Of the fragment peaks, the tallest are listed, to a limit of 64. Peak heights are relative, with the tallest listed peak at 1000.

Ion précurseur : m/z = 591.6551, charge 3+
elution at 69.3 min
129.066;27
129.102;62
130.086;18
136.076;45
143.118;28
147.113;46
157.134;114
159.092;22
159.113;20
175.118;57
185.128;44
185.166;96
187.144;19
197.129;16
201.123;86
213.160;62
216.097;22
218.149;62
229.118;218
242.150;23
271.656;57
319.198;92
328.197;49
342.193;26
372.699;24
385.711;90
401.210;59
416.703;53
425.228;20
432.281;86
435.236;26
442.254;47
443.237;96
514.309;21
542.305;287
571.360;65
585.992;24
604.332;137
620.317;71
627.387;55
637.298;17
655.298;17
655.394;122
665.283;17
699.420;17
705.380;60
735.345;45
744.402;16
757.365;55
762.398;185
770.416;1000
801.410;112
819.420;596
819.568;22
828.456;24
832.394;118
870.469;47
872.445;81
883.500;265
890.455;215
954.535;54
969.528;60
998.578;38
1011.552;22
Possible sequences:
#1 RGQTVLDLAGGTGDLTAK [99%]
Modified residues: none; Molecular formula: C74H129N23O27; Error: +0.4 ppm; Share of listed intensity explained: 82%; Backbone bonds with an ion: 13 of 17; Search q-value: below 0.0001; Protein match: Ubiquinone/menaquinone biosynthesis C-methyltransferase UbiE (ubiE, P0A888); Species: Escherichia coli; Observed mass: 1771.943 Da; Order not shown by the fragments: R1-T4, G13-D14
Assignments:
m/z 129.066: internal-AG
m/z 129.102: y1-H2O
m/z 130.086: y1-NH3
m/z 147.113: y1
m/z 157.134: internal-LA-CO
m/z 185.128: internal-LA
m/z 185.166: internal-VL-CO
m/z 201.123: y2-NH3
m/z 213.160: internal-VL
m/z 216.097: internal-GGT
m/z 218.149: y2
m/z 229.118: internal-LD
m/z 242.150: internal-LAG
m/z 271.656: b5++
m/z 319.198: y3
m/z 328.197: b6++
m/z 372.699: y8-H2O++
m/z 385.711: b7++
m/z 401.210: y9-H2O++
m/z 425.228: b4-H2O
m/z 432.281: y4
m/z 442.254: b8++
m/z 443.237: b4
m/z 514.309: a5
m/z 542.305: b5
m/z 604.332: y6
m/z 655.394: b6
m/z 705.380: y7
m/z 762.398: y8
m/z 770.416: b7
m/z 801.410: y9-H2O
m/z 819.420: y9
m/z 872.445: y10-H2O
m/z 883.500: b8
m/z 890.455: y10
m/z 954.535: b9
m/z 1011.552: b10

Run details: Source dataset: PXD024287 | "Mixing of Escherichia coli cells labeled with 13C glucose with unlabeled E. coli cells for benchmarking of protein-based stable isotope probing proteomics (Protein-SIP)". The sample originates from Escherichia coli. Experimental condition: strain: K-12; material: cell pellet; medium: M9 minimal medium with glucose. Digest: trypsin. Peptides were fragmented with HCD and the spectra were recorded on Q Exactive Plus.